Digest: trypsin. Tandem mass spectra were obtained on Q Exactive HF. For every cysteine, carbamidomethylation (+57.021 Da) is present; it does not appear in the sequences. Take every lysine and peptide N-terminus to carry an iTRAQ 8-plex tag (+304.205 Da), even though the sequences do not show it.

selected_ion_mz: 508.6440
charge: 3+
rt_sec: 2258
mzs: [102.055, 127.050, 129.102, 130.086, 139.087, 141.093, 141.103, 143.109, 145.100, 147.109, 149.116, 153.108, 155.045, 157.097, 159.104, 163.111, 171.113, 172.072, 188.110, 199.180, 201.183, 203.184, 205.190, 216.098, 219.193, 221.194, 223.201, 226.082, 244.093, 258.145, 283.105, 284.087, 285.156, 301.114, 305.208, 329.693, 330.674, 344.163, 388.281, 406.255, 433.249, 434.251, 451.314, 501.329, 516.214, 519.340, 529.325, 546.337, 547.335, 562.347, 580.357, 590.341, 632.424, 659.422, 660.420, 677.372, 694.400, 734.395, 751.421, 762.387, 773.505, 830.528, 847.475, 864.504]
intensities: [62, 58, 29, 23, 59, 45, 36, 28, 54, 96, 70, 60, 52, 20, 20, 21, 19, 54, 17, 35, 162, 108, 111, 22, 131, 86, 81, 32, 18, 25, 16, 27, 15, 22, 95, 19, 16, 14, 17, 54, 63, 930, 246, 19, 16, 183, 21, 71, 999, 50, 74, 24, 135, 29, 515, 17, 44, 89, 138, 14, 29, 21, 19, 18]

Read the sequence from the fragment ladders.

Precursor m/z 508.6440 at 3+ works out to 1522.910 Da neutral mass.

From a start of water plus a proton (19.018), the y ions read from the C-terminal end:
y1 451.314: +432.296 = K(+304.21)
y2 580.357: +129.043 = E
y3 694.400: +114.043 = N
y4 751.421: +57.021 = G
y5 864.504: +113.083 = L/I
From the end of the y ladder to the whole peptide (MH+): 659.41 = a gap (residues unknown)

b ions in order from the N-terminus, measured from a proton (1.007):
b1 434.251: +433.244 = E with the terminal +304.21
b2 547.335: +113.084 = L/I
b3 660.420: +113.085 = L/I
b4 773.505: +113.085 = L/I
b5 830.528: +57.023 = G
From the last b ion to the whole peptide (MH+ - H2O): 675.38 = a gap (residues unknown)

ELLIGNEK, calculated mass 1522.918 Da, is the peptide that was matched. The masses do not tell L from I, so that choice is not read from the ladders.

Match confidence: 99%
Explained peaks: 547.335 -> b2 | 434.251 -> b1 | 660.420 -> b3 | 451.314 -> y1 | 519.340 -> a2 | 751.421 -> y4 | 632.424 -> a3 | 305.208 -> tag ion | 734.395 -> y4-NH3 | 580.357 -> y2 | 102.055 -> immonium E | 406.255 -> a1 | 172.072 -> internal GN | 562.347 -> y2-H2O | 694.400 -> y3 | 226.082 -> internal NE-H2O | 773.505 -> b4 | 216.098 -> internal NE-CO | 301.114 -> internal GNE | 529.325 -> b2-H2O | 830.528 -> b5 | 171.113 -> internal IG | 847.475 -> y5-NH3 | 864.504 -> y5 | 244.093 -> internal NE | 677.372 -> y3-NH3 | 285.156 -> internal IGN